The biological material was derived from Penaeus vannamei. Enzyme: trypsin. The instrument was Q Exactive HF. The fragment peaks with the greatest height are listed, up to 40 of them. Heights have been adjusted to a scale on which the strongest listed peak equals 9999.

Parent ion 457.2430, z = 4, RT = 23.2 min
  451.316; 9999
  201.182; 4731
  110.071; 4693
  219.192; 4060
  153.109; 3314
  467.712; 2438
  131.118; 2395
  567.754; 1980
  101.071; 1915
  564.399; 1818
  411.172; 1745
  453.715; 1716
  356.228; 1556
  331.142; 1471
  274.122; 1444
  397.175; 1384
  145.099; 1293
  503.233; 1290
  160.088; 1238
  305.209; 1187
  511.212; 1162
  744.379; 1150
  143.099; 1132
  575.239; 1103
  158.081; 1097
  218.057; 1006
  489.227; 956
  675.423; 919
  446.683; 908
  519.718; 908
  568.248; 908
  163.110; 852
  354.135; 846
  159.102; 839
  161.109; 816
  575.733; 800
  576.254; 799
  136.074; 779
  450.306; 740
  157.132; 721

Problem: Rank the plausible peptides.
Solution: LC[+57.0215]GIHTDHAEQIK[+304.2054]
Confidence: near certain, 99%

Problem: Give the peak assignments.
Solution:
y(1): 451.316
y(2): 564.399
b(2): 274.122
b(3): 331.142
b(8)++: 467.712
b(9)++: 503.233
b(10)++: 567.754
y(3)-NH3: 675.423
immonium Q: 101.071
immonium H: 110.071
tag ion: 305.209